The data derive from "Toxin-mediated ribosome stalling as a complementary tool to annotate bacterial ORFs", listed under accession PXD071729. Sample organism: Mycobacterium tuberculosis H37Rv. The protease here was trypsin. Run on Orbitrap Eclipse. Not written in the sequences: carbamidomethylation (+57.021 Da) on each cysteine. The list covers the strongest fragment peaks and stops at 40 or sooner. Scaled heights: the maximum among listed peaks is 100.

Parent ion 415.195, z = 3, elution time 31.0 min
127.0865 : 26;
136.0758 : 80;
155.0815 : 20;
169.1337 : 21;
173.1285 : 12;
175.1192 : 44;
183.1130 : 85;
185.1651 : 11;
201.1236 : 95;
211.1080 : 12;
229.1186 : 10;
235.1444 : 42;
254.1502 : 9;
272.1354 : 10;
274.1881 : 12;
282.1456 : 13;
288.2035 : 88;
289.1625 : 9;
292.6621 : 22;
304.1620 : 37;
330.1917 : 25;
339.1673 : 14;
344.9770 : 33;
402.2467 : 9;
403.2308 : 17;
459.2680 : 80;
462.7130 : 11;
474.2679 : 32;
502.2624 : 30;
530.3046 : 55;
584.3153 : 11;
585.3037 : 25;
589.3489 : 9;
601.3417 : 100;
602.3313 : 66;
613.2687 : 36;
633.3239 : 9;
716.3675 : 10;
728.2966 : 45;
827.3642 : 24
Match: YVGPVDGHDER
Match confidence: 99%
Chemical formula: C53H78N16O19
Theoretical neutral mass: 1242.5629 Da
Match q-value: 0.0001
Protein: 1-deoxy-D-xylulose-5-phosphate synthase (dxs, P9WNS3)
Species: Mycobacterium tuberculosis
Neutral mass: 1242.563 Da
Order not fixed by the main ion series: Y1-G3, G7-D9
Peak assignments: Y immonium at 136.0758, y6 at 728.2966, y1 at 175.1192, a2 at 235.1444, y2 at 304.1620, y5 at 613.2687, y7 at 827.3642, y8^2 at 462.7130, internal-VGP at 254.1502